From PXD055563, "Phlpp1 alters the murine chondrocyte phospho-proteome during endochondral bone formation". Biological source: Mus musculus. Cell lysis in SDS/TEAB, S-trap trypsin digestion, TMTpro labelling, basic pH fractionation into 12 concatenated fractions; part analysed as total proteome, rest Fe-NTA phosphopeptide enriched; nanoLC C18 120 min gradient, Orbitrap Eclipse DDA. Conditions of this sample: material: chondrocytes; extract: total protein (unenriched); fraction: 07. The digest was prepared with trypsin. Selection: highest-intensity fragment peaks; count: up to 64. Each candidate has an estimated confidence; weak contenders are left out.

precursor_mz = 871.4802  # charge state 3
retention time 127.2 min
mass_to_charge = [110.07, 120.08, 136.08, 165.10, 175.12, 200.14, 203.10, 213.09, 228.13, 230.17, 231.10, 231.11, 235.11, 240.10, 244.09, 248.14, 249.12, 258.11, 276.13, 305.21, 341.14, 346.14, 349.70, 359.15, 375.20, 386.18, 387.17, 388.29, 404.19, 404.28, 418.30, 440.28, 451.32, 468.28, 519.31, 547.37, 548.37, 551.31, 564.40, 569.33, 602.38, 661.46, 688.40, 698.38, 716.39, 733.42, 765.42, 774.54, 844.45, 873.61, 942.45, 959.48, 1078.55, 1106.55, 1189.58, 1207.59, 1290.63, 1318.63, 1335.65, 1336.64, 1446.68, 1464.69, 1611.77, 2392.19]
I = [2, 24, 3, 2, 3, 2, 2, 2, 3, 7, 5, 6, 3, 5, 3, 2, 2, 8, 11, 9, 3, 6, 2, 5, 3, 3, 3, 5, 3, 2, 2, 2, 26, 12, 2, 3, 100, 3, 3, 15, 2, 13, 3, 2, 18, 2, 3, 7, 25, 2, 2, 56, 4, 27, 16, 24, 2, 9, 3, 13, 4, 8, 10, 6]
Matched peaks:
| m/z | ion |
|---|---|
| 451.32 | y1 |
| 548.37 | y2 |
| 661.46 | y3 |
| 774.54 | y4 |
| 873.61 | y5 |
| 468.28 | b1 |
| 569.33 | b2 |
| 716.39 | b3 |
| 844.45 | b4 |
| 959.48 | b5 |
| 1106.55 | b6 |
| 1207.59 | b7 |
| 1336.64 | b8 |
| 1464.69 | b9 |
| 1611.77 | b10 |
| 551.31 | b2-H2O |
| 698.38 | b3-H2O |
| 942.45 | b5-NH3 |
| 1189.58 | b7-H2O |
| 1318.63 | b8-H2O |
| 1446.68 | b9-H2O |
| 440.28 | a1 |
| 688.40 | a3 |
| 1078.55 | a6 |
| 200.14 | int. QV-CO |
| 203.10 | int. TE-CO |
| 213.09 | int. TE-H2O |
| 228.13 | int. QV |
| 231.10 | int. TE |
| 231.11 | int. TF-H2O |
| 240.10 | int. EQ-H2O |
| 244.09 | int. QD |
| 248.14 | int. FQ-CO |
| 249.12 | int. TF |
| 258.11 | int. EQ |
| 276.13 | int. FQ |
| 341.14 | int. TEQ-H2O |
| 359.15 | int. TEQ |
| 375.20 | int. FQV |
| 404.19 | int. QFQ |
| 120.08 | imm F |
| 136.08 | imm Y |
| 305.21 | tag ion |
Best candidate: [+304.2071]-YTFQDFTEQFQVLLPK[+304.2071], probability 0.99
Modified residues: a TMTpro tag on the N-terminus and a TMTpro tag on K16; Molecular formula: C112[13C]14H188N22[15N]4O33; Matched intensity: 88%; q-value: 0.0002; Protein's organism: Mus musculus; Neutral mass: 2611.419 Da; Stretches of unproven order: none